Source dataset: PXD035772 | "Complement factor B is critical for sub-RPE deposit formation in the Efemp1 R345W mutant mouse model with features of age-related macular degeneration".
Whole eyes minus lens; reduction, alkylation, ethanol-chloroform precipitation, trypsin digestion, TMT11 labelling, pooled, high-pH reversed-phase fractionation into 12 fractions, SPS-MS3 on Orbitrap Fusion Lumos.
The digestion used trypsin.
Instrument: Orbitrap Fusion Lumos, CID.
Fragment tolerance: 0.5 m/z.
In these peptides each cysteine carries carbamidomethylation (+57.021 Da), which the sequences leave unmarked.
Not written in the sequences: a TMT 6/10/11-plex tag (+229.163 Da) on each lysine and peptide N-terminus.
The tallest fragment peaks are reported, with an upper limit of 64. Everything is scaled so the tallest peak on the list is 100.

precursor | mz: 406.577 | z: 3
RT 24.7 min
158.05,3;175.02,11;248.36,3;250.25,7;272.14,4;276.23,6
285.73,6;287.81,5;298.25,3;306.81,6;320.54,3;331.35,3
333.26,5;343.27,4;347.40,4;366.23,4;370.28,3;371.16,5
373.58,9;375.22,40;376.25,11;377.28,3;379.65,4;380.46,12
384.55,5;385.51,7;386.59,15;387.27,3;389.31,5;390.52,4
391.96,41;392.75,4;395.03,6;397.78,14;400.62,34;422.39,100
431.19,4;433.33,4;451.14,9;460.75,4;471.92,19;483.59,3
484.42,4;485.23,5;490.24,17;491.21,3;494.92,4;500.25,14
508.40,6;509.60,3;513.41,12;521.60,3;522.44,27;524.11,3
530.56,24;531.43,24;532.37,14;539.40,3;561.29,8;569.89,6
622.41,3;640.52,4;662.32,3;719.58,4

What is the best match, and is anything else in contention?
LRGTADVTR
Est. probability: 0.99

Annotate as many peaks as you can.
422.39 b6^2
375.22 y3
400.62 precursor-18^3
522.44 b8^2
471.92 b7^2
490.24 y4
513.41 b8-18^2
376.25 y3 M+1
175.02 y1
561.29 y5
276.23 y2
343.27 b1
662.32 y6
491.21 y4 M+1